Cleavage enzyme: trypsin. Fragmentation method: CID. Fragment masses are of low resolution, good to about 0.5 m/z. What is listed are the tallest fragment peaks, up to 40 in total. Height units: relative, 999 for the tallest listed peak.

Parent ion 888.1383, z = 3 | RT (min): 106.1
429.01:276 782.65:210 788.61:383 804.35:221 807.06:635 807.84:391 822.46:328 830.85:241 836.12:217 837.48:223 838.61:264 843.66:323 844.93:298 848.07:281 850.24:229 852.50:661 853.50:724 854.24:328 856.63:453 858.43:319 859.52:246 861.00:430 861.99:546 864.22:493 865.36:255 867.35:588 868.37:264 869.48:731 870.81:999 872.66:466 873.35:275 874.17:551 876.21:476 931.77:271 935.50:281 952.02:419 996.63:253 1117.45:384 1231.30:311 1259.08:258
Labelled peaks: 804.35 -> y_6-H2O, 822.46 -> y_6, 864.22 -> b_15++, 876.21 -> y_14++, 935.50 -> y_7, 1259.08 -> b_21++
Candidate: IEKELEAVC[Carbamidomethyl]QDVLSLLD[Carbamidomethyl]NYLIK (unlikely, 30%); [Carbamidomethyl]-IEKELEAVC[Carbamidomethyl]QDVLSLLDNYLIK (unlikely, 5%); other (likely, 65%)
The site of the modification is ambiguous.